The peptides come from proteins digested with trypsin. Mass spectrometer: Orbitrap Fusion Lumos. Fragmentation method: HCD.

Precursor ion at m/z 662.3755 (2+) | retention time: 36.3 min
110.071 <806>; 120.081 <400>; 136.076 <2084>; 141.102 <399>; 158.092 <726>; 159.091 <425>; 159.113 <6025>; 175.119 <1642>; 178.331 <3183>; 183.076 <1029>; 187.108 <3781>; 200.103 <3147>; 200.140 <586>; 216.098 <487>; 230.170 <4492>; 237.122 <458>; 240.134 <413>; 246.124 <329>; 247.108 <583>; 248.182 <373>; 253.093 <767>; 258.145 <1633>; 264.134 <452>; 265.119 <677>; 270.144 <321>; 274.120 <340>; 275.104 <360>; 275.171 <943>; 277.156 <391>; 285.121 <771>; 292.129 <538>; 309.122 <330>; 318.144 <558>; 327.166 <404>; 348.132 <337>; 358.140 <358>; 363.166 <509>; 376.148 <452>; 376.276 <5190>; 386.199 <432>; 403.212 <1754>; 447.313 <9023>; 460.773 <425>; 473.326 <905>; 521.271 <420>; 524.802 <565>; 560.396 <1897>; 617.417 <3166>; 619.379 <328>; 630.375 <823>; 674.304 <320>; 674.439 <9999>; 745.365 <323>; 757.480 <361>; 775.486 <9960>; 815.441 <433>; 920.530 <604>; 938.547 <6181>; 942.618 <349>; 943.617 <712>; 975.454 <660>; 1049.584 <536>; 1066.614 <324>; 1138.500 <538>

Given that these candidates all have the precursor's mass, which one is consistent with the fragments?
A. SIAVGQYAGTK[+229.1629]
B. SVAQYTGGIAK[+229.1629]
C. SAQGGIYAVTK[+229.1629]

Candidate B, SVAQYTGGIAK[+229.1629]. b and y ions with a match: 1 for A, 11 for B and 1 for C.

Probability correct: 0.99
Fragment annotation: 136.076: immonium Y, 159.113: a2, 187.108: b2, 200.103: internal AQ, 216.098: internal TGG, 230.170: whole tag, 237.122: internal YT-CO, 240.134: b3-H2O, 247.108: internal YT-H2O, 258.145: b3, 264.134: internal QY-CO, 265.119: internal YT, 292.129: internal QY, 363.166: internal AQY, 376.276: y1, 386.199: b4, 447.313: y2, 460.773: y7-H2O²⁺, 524.802: y8-H2O²⁺, 560.396: y3, 617.417: y4, 674.439: y5, 757.480: y6-H2O, 775.486: y6, 938.547: y7, 1049.584: y8-NH3, 1066.614: y8